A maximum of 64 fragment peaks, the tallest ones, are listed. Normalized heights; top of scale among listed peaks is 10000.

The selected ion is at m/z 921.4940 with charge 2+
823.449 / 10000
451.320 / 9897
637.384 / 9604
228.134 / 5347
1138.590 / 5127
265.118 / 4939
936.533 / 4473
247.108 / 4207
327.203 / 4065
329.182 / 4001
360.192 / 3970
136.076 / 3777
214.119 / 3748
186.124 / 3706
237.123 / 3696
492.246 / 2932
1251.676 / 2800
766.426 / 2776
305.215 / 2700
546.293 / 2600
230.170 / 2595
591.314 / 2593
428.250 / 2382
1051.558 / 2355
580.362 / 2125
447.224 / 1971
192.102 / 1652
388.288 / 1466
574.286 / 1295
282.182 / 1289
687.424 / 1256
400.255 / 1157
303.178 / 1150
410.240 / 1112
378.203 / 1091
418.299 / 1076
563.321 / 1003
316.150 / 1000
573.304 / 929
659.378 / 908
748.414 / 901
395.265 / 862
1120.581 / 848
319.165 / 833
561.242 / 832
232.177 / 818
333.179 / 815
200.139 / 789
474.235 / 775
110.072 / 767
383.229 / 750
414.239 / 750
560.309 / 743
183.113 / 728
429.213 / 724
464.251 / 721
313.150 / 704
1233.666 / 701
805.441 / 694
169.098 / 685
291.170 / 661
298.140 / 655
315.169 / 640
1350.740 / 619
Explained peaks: 451.320 = y1, 580.362 = y2, 637.384 = y3, 766.426 = y4, 823.449 = y5, 936.533 = y6, 1051.558 = y7, 1138.590 = y8, 1251.676 = y9, 1350.740 = y10, 265.118 = b2, 378.203 = b3, 492.246 = b4, 591.314 = b5, 748.414 = y4-H2O, 805.441 = y5-H2O, 1120.581 = y8-H2O, 1233.666 = y9-H2O, 247.108 = b2-H2O, 360.192 = b3-H2O, 474.235 = b4-H2O, 573.304 = b5-H2O, 574.286 = b5-NH3, 237.123 = a2, 464.251 = a4, 563.321 = a5, 186.124 = int NV-CO, 200.139 = int LN-CO, 214.119 = int NV, 228.134 = int LN, 298.140 = int LSD-H2O, 316.150 = int LSD, 327.203 = int LNV, 329.182 = int TLN, 428.250 = int TLNV, 136.076 = immonium Y, 305.215 = tag ion
Putative peptide: YTLNVLSDLGEGEK[+304.2071] - 99%
Mods: a TMTpro tag on K14; Calculated mass: 1840.9743 Da; Error: -0.5 ppm; Matched intensity: 79%; Protein: Plastin-1 (PLS1, Q14651); Location: 503-516; Measured neutral mass: 1840.973 Da

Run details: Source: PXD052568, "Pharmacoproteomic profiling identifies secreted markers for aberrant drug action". Species sampled: Homo sapiens. Sample conditions: strain: HepaRG. Digestion protease: trypsin.